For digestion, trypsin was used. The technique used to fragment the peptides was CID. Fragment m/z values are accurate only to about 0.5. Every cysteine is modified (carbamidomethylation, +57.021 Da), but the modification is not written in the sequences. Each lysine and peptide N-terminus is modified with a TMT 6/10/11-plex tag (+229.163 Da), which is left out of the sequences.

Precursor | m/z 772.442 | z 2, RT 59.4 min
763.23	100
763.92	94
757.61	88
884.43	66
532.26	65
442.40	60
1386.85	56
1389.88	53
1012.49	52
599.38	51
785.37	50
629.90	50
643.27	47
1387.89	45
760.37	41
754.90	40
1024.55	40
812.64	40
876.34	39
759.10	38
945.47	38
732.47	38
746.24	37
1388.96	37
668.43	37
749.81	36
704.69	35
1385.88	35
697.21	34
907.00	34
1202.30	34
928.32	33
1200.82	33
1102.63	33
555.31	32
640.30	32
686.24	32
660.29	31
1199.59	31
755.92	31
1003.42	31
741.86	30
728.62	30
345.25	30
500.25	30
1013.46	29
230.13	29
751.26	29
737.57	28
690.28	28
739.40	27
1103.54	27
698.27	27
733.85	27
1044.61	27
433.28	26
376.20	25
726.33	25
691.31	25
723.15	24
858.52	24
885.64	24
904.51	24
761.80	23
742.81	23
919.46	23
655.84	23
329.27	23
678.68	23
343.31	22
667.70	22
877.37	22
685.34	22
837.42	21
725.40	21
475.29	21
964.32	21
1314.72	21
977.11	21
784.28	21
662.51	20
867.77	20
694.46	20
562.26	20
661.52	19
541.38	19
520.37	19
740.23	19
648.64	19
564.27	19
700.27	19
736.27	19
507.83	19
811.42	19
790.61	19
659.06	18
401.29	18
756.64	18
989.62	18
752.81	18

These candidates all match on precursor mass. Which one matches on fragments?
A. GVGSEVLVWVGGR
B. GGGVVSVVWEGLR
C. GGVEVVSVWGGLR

It's B: GGGVVSVVWEGLR. b and y ion matches: 3 for A, 14 for B and 3 for C.

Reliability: 0.99
Ions assigned:
* 345.25 = y3
* 401.29 = b3
* 500.25 = b4
* 599.38 = b5
* 660.29 = y5
* 686.24 = b6
* 763.23 = precursor-H2O^2
* 785.37 = b7
* 858.52 = y7
* 884.43 = b8
* 945.47 = y8
* 1044.61 = y9
* 1199.59 = b10